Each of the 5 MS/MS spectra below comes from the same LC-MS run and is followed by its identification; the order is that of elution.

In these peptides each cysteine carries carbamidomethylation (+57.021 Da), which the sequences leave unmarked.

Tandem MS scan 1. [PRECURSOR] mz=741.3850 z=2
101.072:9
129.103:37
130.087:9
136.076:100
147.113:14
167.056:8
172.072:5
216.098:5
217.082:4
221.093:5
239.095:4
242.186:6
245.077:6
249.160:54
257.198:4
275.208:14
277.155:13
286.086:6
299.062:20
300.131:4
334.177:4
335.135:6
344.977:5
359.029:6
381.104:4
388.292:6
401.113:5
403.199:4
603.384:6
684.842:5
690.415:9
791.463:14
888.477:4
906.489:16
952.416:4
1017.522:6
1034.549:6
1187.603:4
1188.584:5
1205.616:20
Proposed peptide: IYGNQDTSSQLKK
Reliability: high
Theoretical neutral mass: 1480.7522 Da | Bond coverage: 11 of 12 | Measured neutral mass: 1480.755 Da
Peak identities:
| m/z | ion |
|---|---|
| 136.076 | imm. Y |
| 249.160 | a2+ |
| 129.103 | y1-H2O+ |
| 1205.616 | y11+ |
| 906.489 | y8+ |
| 791.463 | y7+ |
| 275.208 | y2+ |
| 147.113 | y1+ |
| 277.155 | b2+ |
| 690.415 | y6+ |
| 101.072 | imm. Q |
| 130.087 | y1-NH3+ |
| 1017.522 | y9-NH3+ |
| 603.384 | y5+ |
| 242.186 | internal LK |
| 1034.549 | y9+ |
| 388.292 | y3+ |
| 335.135 | internal YGN |
| 216.098 | internal SQ |
| 1188.584 | y11-NH3+ |
| 221.093 | internal YG |
| 684.842 | y12++ |
| 172.072 | internal GN |
| 888.477 | y8-H2O+ |
| 1187.603 | y11-H2O+ |
| 300.131 | internal GNQ |
| 334.177 | b3+ |
| 217.082 | internal DT |
| 257.198 | y2-H2O+ |

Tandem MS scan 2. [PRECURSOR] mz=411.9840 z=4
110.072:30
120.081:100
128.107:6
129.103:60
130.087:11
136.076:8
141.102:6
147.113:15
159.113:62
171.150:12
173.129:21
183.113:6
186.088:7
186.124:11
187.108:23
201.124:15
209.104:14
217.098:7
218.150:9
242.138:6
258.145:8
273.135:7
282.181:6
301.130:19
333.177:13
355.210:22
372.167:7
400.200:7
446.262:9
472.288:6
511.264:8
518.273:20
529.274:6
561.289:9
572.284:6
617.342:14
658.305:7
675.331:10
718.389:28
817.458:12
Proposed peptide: GKGQGTLSVVTVYHAK
Reliability: high
Theoretical neutral mass: 1643.8995 Da | Bond coverage: 9 of 15 | Measured neutral mass: 1643.907 Da
Peak identities:
| m/z | ion |
|---|---|
| 129.103 | y1-H2O+ |
| 110.072 | imm. H |
| 718.389 | y6+ |
| 355.210 | y3+ |
| 518.273 | y4+ |
| 201.124 | y2-NH3+ |
| 147.113 | y1+ |
| 617.342 | y5+ |
| 817.458 | y7+ |
| 186.124 | b2+ |
| 130.087 | y1-NH3+ |
| 218.150 | y2+ |
| 136.076 | imm. Y |
| 511.264 | b6-H2O+ |
| 372.167 | internal YHA |
| 400.200 | internal VYH |
| 529.274 | b6+ |
Probable co-eluting peptide: FNDLGEK [z=2] - y3+ 333.177, y4+ 446.262, y5+ 561.289, y6+ 675.331

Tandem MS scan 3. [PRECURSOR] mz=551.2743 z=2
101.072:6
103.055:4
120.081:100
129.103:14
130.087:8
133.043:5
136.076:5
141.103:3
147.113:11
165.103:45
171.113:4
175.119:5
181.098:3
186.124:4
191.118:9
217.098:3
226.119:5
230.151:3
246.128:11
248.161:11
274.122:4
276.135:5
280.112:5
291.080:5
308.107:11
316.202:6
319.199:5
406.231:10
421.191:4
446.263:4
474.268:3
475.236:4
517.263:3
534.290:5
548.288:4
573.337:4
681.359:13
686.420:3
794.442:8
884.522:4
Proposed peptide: FCLFQSATK
Reliability: high
Theoretical neutral mass: 1100.5325 Da | Bond coverage: 7 of 8 | Measured neutral mass: 1100.534 Da
Peak identities:
| m/z | ion |
|---|---|
| 120.081 | imm. F |
| 129.103 | y1-H2O+ |
| 681.359 | y6+ |
| 308.107 | b2+ |
| 147.113 | y1+ |
| 248.161 | y2+ |
| 246.128 | internal CL-CO |
| 406.231 | y4+ |
| 130.087 | y1-NH3+ |
| 794.442 | y7+ |
| 101.072 | imm. Q |
| 276.135 | internal FQ |
| 319.199 | y3+ |
| 133.043 | imm. C(cam) |
| 280.112 | a2+ |
| 534.290 | y5+ |
| 274.122 | internal CL |
| 421.191 | b3+ |
| 517.263 | y5-NH3+ |
| 230.151 | y2-H2O+ |

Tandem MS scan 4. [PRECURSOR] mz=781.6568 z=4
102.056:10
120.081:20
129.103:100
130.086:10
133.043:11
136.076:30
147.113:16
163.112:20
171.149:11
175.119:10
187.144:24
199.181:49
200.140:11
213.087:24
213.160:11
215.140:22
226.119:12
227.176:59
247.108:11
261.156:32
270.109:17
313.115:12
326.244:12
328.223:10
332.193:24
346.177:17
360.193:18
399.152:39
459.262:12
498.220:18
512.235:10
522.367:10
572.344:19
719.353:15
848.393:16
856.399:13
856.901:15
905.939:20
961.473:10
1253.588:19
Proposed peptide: LLVYTILPDGEVVGDSAKYEIENCLANK
Reliability: fairly high
Theoretical neutral mass: 3122.5846 Da | Bond coverage: 11 of 27 | Measured neutral mass: 3122.598 Da
Peak identities:
| m/z | ion |
|---|---|
| 129.103 | y1-H2O+ |
| 227.176 | b2+ |
| 199.181 | a2+ |
| 399.152 | internal PDGE |
| 261.156 | y2+ |
| 136.076 | imm. Y |
| 187.144 | internal TI-CO |
| 213.087 | internal PD |
| 332.193 | y3+ |
| 215.140 | internal TI |
| 905.939 | y16++ |
| 1253.588 | y10+ |
| 572.344 | b5-H2O+ |
| 498.220 | internal PDGEV |
| 270.109 | internal PDG |
| 147.113 | y1+ |
| 848.393 | y7+ |
| 719.353 | y6+ |
| 856.901 | y15++ isotope |
| 856.399 | y15++ |
| 326.244 | b3+ |
| 200.140 | internal AK |
| 213.160 | internal LV |
| 133.043 | imm. C(cam) |
| 328.223 | internal TIL |
| 102.056 | imm. E |
| 130.086 | y1-NH3+ |
| 961.473 | y8+ |

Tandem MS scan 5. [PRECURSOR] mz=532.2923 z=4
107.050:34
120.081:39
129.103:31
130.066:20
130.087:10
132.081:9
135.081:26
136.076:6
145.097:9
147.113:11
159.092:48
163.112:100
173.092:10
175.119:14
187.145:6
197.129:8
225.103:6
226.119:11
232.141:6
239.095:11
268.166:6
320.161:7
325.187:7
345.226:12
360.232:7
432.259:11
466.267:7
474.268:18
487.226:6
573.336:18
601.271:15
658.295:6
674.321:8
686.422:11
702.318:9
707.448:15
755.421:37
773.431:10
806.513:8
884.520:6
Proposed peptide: GRSEGNTWLTAFVLKTFAK
Reliability: fairly high
Theoretical neutral mass: 2125.1320 Da | Bond coverage: 7 of 18 | Measured neutral mass: 2125.140 Da
Peak identities:
| m/z | ion |
|---|---|
| 159.092 | imm. W |
| 120.081 | imm. F |
| 129.103 | y1-H2O+ |
| 707.448 | y6+ |
| 601.271 | b6+ |
| 147.113 | y1+ |
| 130.087 | y1-NH3+ |
| 702.318 | b7+ |
| 806.513 | y7+ |
| 674.321 | a7+ |
| 466.267 | y4+ |
| 320.161 | internal TAF |
| 487.226 | b5+ |

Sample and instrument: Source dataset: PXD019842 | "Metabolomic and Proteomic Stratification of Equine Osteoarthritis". Sample species: Equus caballus. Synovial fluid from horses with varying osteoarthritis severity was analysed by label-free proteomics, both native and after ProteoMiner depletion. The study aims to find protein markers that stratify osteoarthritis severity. Experimental condition: material: synovial fluid; extract: native (no depletion). The digesting enzyme was trypsin. Mass spectrometer used: Q Exactive.